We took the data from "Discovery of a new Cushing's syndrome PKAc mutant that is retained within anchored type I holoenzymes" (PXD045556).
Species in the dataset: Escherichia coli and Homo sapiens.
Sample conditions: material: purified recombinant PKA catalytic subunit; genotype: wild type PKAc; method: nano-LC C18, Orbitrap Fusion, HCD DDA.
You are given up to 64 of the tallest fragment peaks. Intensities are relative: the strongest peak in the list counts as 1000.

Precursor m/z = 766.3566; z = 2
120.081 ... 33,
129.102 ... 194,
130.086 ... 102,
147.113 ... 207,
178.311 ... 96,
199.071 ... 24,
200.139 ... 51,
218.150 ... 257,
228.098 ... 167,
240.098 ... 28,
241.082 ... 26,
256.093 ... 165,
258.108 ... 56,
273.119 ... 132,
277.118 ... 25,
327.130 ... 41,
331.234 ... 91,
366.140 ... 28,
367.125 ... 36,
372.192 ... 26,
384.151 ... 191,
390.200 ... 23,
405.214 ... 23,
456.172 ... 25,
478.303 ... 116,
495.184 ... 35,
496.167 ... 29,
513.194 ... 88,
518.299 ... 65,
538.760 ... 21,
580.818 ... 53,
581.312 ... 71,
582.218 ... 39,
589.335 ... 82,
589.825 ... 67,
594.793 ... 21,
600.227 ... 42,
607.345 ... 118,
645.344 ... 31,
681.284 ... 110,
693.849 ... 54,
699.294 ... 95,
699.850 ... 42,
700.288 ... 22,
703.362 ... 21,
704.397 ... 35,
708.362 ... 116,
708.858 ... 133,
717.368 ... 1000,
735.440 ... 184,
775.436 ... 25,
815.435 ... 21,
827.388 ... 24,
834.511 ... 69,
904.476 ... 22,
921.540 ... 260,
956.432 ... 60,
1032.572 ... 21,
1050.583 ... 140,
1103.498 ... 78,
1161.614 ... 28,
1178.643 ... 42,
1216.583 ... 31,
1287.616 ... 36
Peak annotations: 120.081 Imm-F; 129.102 y1-H2O; 130.086 y1-NH3; 147.113 y1; 200.139 y2-H2O; 218.150 y2; 240.098 internal EQ-H2O; 256.093 b3-H3PO4; 258.108 internal EQ; 277.118 internal EF; 331.234 y3; 372.192 internal EFL-H2O; 384.151 b4-H3PO4; 390.200 internal EFL; 405.214 internal KEF; 478.303 y4; 513.194 b5-H3PO4; 518.299 internal KEFL; 580.818 y10-H2O(2+); 581.312 y10-NH3(2+); 589.335 y5-H2O; 589.825 y10(2+); 600.227 b6-H3PO4; 607.345 y5; 645.344 y11-H2O(2+); 699.294 b7-H3PO4; 700.288 b7-H3PO4 13C; 717.368 precursor-H3PO4(2+); 735.440 y6; 827.388 b8-H3PO4; 834.511 y7; 921.540 y8; 956.432 b9-H3PO4; 1032.572 y9-H2O; 1050.583 y9; 1103.498 b10-H3PO4; 1161.614 y10-NH3; 1178.643 y10; 1216.583 b11-H3PO4; 1287.616 b12-H3PO4
First choice: GS[Phospho]EQESVKEFLAK 99%
Theoretical neutral mass: 1530.6967 Da | Intensity explained: 77% | Bond coverage: 10 of 12